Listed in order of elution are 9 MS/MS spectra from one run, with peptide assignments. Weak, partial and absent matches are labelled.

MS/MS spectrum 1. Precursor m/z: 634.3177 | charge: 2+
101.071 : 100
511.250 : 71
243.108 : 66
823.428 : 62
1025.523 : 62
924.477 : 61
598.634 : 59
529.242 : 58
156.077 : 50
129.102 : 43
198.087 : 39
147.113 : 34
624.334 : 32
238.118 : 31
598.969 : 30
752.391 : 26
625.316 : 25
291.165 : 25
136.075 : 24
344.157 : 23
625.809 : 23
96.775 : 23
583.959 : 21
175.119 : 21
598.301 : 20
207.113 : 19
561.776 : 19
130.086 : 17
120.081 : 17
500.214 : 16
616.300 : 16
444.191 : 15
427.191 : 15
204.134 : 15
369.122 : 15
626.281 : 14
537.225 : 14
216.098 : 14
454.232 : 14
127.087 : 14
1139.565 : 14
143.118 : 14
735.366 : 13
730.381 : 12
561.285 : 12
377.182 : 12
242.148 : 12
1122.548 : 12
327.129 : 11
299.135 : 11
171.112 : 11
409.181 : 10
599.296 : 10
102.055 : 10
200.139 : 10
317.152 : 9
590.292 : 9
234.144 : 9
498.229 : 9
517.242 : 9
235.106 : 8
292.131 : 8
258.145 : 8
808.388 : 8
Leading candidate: (cam)-ANTTAQIGYGSK 85%; other 15%
Calculated monoisotopic mass: 1266.6204 Da
Precursor error: +0.3 ppm
Fragment annotation: 147.113 y1, 234.144 y2, 291.165 y3, 454.232 y4, 511.250 y5, 624.334 y6, 752.391 y7, 823.428 y8, 924.477 y9, 1025.523 y10, 1139.565 y11, 243.108 b2, 344.157 b3, 129.102 y1-H2O, 130.086 y1-NH3, 735.366 y7-NH3, 1122.548 y11-NH3, 561.285 y11-H2O²⁺, 561.776 y11-NH3²⁺, 327.129 b3-NH3, 427.191 b4-H2O, 498.229 b5-H2O, 101.071 a1, 625.316 precursor-H2O²⁺, 625.809 precursor-NH3²⁺, 143.118 internal IG-CO, 171.112 internal IG, 198.087 internal NT-H2O, 216.098 internal NT, 242.148 internal QI, 136.075 immonium Y

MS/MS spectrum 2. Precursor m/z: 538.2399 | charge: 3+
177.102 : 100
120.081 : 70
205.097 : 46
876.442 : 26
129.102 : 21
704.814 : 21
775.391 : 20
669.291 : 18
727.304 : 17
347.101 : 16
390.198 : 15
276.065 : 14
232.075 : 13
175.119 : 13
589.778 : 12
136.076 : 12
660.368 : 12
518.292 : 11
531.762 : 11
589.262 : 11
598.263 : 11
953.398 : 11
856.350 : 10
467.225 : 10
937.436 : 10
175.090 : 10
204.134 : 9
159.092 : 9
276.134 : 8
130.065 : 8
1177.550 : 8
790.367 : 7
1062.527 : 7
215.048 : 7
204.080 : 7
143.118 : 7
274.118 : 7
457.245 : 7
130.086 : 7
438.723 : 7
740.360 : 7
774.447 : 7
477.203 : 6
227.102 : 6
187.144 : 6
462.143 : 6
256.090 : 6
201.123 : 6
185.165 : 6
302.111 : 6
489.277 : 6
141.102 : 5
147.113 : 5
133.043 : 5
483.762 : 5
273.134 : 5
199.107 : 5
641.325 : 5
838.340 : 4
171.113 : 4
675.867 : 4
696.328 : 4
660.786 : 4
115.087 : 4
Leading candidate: GFAC(cam)DWTDAAKGE(cam)K 70%; other 30%
Fragment annotation: 147.113 y1, 390.198 y3, 518.292 y4, 660.368 y6, 775.391 y7, 876.442 y8, 438.723 y8²⁺, 1062.527 y9, 531.762 y9²⁺, 1177.550 y10, 669.291 y11²⁺, 704.814 y12²⁺, 205.097 b2, 276.134 b3, 129.102 y1-H2O, 130.086 y1-NH3, 660.786 y11-NH3²⁺, 177.102 a2, 204.080 internal AC(cam)-CO, 232.075 internal AC(cam), 274.118 internal DW-CO, 276.065 internal C(cam)D, 302.111 internal DW, 347.101 internal AC(cam)D, 462.143 internal C(cam)DW, 120.081 immonium F, 133.043 immonium C(cam), 159.092 immonium W

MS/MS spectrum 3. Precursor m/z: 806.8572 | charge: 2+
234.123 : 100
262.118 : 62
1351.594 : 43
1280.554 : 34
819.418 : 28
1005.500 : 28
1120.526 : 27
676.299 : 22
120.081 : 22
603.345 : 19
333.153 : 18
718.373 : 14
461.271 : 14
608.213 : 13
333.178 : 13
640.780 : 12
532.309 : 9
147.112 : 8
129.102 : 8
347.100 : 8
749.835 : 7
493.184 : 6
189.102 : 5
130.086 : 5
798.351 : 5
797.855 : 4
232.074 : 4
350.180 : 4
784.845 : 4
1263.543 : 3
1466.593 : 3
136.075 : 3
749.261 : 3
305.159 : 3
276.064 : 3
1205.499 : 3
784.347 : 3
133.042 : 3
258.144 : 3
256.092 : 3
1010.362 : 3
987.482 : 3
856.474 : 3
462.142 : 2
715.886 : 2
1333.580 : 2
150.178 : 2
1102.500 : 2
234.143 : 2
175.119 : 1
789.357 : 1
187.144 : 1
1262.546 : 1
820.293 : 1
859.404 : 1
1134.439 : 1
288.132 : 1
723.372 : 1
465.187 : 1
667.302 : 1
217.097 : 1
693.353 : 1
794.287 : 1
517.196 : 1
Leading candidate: (cam)-GFAC(cam)DWTDAAKGEK 85%; other 15%
Calculated monoisotopic mass: 1611.6988 Da
Precursor error: +0.7 ppm
Fragment annotation: 147.112 y1, 333.178 y3, 461.271 y4, 532.309 y5, 603.345 y6, 718.373 y7, 819.418 y8, 1005.500 y9, 1120.526 y10, 1351.594 y12, 676.299 y12²⁺, 749.835 y13²⁺, 262.118 b2, 333.153 b3, 493.184 b4, 608.213 b5, 794.287 b6, 1010.362 b8, 1466.593 b13, 129.102 y1-H2O, 130.086 y1-NH3, 258.144 y2-H2O, 987.482 y9-H2O, 1263.543 y11-NH3, 1333.580 y12-H2O, 667.302 y12-H2O²⁺, 1134.439 b10-H2O, 234.123 a2, 305.159 a3, 465.187 a4, 797.855 precursor-H2O²⁺, 798.351 precursor-NH3²⁺, 232.074 internal AC(cam), 276.064 internal C(cam)D, 288.132 internal WT, 347.100 internal AC(cam)D, 462.142 internal C(cam)DW, 120.081 immonium F, 133.042 immonium C(cam)

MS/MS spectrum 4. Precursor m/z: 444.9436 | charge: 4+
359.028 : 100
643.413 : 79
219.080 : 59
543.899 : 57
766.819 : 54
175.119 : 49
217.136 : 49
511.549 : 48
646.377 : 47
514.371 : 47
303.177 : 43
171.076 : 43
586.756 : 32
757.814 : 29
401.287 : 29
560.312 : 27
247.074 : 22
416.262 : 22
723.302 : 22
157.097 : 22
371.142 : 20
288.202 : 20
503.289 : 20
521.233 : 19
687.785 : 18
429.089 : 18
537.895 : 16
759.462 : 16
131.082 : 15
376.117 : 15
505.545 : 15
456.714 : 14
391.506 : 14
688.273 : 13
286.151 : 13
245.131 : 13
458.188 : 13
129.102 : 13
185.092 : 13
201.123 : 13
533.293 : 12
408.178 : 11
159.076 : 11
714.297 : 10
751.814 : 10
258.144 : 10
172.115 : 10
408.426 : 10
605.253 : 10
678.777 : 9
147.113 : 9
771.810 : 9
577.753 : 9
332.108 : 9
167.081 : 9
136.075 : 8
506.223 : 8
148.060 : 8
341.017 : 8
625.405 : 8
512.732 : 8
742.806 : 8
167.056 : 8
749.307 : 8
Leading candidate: FPSASDMESVQGSIQR + a calcium ion in place of two protons (+37.947 Da) (site open) 90%
Fragment annotation: 175.119 y1, 303.177 y2, 416.262 y3, 503.289 y4, 560.312 y5, 521.233 y9²⁺, 586.756 y10²⁺, 687.785 y12²⁺, 723.302 y13²⁺, 766.819 y14²⁺, 408.178 y15⁴⁺, 245.131 b2, 605.253 b6, 286.151 y2-NH3, 577.753 y10-H2O²⁺, 678.777 y12-H2O²⁺, 714.297 y13-H2O²⁺, 757.814 y14-H2O²⁺, 217.136 a2, 258.144 internal GSI, 458.188 internal PSASD, 408.426 y15⁴⁺ 13C

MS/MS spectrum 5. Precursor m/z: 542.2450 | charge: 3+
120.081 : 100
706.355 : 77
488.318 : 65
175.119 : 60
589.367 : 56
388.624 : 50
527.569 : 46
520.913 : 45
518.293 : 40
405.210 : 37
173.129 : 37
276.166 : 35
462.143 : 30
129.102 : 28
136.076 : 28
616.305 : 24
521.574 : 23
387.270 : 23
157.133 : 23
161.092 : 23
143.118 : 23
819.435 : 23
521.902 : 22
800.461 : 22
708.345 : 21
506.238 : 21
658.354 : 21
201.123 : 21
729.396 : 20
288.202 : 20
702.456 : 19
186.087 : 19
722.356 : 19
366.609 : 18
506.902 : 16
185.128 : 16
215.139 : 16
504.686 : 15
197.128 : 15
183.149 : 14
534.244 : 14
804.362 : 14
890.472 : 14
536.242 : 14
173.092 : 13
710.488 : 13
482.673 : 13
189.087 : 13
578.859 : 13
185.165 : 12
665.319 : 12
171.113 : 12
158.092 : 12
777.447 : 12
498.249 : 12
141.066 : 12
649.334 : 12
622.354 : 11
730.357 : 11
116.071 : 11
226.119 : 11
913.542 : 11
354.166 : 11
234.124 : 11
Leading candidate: TSFTGEDM(ox)LTTVLR + a calcium ion in place of two protons (+37.947 Da) (site open) 90%
Fragment annotation: 175.119 y1, 288.202 y2, 387.270 y3, 488.318 y4, 589.367 y5, 702.456 y6, 189.087 b2, 158.092 y1-NH3, 161.092 a2, 520.913 precursor-CH4SO³⁺, 536.242 precursor-H2O³⁺, 120.081 immonium F

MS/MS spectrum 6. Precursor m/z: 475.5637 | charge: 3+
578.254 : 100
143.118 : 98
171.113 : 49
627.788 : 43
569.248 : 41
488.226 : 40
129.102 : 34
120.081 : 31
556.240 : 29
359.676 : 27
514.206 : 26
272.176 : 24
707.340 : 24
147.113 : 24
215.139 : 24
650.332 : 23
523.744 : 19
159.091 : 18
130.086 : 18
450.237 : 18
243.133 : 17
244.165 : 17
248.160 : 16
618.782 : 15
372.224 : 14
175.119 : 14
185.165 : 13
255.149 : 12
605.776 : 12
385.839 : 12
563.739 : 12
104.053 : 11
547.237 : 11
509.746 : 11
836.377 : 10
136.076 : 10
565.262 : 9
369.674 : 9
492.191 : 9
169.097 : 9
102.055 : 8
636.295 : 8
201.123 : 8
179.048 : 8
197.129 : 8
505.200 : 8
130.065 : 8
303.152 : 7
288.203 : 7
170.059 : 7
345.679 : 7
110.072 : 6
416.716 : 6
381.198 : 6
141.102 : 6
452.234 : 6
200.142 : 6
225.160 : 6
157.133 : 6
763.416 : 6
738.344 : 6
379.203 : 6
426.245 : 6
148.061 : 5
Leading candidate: GLVPAIEAADAMTK, carrying a calcium ion in place of two protons (+37.947 Da) at an undetermined site 90%
Fragment annotation: 147.113 y1, 248.160 y2, 379.203 y3, 450.237 y4, 565.262 y5, 636.295 y6, 707.340 y7, 578.254 y11²⁺, 385.839 y11³⁺, 627.788 y12²⁺, 171.113 b2, 129.102 y1-H2O, 130.086 y1-NH3, 569.248 y11-H2O²⁺, 618.782 y12-H2O²⁺, 143.118 a2, 141.102 internal PA-CO, 169.097 internal PA, 197.129 internal VP, 104.053 immonium M

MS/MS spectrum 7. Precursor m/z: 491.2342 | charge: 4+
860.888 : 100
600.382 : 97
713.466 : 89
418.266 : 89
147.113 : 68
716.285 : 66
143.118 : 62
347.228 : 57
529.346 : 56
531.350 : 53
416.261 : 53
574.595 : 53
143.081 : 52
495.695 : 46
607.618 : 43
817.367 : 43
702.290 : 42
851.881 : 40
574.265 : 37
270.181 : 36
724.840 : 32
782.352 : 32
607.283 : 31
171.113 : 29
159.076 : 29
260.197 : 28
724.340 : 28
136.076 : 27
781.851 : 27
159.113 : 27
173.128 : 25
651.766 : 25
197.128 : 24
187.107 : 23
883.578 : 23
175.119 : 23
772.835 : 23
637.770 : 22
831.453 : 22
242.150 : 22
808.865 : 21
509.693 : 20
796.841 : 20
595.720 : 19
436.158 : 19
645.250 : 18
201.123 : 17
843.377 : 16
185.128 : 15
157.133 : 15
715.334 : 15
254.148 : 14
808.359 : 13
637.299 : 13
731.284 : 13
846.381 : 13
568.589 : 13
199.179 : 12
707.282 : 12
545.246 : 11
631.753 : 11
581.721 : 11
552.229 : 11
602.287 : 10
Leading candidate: unknown

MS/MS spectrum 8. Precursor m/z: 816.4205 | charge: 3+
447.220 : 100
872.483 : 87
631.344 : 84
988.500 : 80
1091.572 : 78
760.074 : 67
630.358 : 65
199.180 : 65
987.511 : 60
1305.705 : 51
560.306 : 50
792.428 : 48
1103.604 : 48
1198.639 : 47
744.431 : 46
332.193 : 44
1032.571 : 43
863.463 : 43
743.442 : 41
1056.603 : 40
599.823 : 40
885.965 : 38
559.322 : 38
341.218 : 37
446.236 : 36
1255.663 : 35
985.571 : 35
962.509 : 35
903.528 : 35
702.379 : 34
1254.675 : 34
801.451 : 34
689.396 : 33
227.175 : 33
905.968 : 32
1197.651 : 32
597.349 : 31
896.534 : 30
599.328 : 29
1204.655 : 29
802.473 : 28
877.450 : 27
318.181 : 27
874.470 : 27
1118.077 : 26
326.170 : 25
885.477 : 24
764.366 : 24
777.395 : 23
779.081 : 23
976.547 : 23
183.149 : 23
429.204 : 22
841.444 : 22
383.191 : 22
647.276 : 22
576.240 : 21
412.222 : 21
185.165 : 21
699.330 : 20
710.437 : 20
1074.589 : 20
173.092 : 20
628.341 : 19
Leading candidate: unidentified

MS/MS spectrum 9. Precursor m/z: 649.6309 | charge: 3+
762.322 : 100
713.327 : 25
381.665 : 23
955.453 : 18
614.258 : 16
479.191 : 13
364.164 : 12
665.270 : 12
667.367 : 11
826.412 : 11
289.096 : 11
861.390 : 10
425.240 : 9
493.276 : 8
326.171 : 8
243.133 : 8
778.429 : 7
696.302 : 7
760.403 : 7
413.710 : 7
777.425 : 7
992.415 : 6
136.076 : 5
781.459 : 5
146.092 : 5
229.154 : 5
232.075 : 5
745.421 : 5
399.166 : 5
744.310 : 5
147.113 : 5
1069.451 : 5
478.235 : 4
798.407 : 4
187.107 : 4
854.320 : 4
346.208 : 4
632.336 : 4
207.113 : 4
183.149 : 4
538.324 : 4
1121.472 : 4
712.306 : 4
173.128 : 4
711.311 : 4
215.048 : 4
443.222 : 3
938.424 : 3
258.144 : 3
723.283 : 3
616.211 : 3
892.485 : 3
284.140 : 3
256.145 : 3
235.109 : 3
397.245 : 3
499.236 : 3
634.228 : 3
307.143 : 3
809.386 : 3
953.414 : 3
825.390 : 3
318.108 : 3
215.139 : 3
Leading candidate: (cam)-AC(cam)PLDVLEMVPWDGC(cam)K 45%; AC(cam)PLD(cam)VLEMVPWDGC(cam)K 10%; other 45%
The peaks do not settle the modification site.
Fragment annotation for the leading candidate: 147.113 y1, 307.143 y2, 364.164 y3, 479.191 y4, 665.270 y5, 762.322 y6, 381.665 y6²⁺, 861.390 y7, 1121.472 y9, 289.096 b2, 499.236 b4, 614.258 b5, 713.327 b6, 826.412 b7, 955.453 b8, 744.310 y6-H2O, 215.139 internal LE-CO, 243.133 internal LE, 256.145 internal PW-CO, 284.140 internal PW, 326.171 internal PLD, 399.166 internal PWD, 425.240 internal PLDV, 538.324 internal PLDVL, 667.367 internal PLDVLE

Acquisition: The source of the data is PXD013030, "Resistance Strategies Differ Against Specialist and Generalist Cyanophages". Experimental condition: organism: Synechococcus; treatment: cyanophage infection. The digest was prepared with trypsin. Instrument: Q Exactive; fragmentation: HCD.